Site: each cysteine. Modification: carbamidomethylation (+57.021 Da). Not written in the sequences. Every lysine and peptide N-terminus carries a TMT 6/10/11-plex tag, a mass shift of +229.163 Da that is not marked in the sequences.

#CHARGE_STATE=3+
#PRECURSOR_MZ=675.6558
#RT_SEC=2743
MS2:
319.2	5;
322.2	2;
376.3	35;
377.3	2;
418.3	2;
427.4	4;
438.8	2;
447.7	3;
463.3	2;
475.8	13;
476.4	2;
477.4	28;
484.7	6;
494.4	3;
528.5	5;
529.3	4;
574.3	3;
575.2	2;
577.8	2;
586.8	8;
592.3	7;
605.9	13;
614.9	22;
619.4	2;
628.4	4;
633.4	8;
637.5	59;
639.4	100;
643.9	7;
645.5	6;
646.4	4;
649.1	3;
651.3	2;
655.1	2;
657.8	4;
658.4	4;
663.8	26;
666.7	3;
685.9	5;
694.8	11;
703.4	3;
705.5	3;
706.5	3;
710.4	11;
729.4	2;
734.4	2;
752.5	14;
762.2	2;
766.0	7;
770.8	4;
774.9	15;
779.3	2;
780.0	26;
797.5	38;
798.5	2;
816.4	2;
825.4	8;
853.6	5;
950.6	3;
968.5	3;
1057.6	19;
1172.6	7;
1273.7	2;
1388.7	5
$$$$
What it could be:
1. TYSESPYDTDCTK | very strong, 99%
Mods: only the fixed ones; Molecular formula: C81[13C]8H135N17[15N]2O32S; Calculated mass: 2023.9450 Da; Error: +0.3 ppm; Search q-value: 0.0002; Neutral mass: 2023.946 Da; Order not fixed by the main ion series: T1-Y2, S3-E4, P6-Y7
What each peak is: 376.3 y1; 377.3 y1 13C; 427.4 y5^2; 438.8 b6-18^2; 475.8 y6-18^2; 477.4 y2; 484.7 y6^2; 494.4 b2; 586.8 b8^2; 605.9 y8-18^2; 614.9 y8^2; 619.4 y3-18; 628.4 b9-18^2; 637.5 y3; 658.4 y9^2; 685.9 b10-18^2; 694.8 b10^2; 710.4 b4; 752.5 y4; 774.9 b11^2; 797.5 b5; 798.5 b5 13C; 816.4 b12-18^2; 825.4 b12^2; 853.6 y5; 950.6 y6-18; 968.5 y6; 1057.6 b7; 1172.6 b8; 1273.7 b9; 1388.7 b10

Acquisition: The sample analysed here came from Homo sapiens. Conditions of this sample: run type: fraction series; strain: Jurkat; material: cells; health: T-cell acute lymphoblastic leukemia cell line; time: 4 hours; tmt channels: vehicle (DMSO) x3, ALV1 1 µM, ALV2 1 µM; fraction: 18. Digestion enzyme: trypsin. Instrument and fragmentation method: Orbitrap Fusion Lumos, CID. The fragment scans are low resolution (about ±0.5 m/z).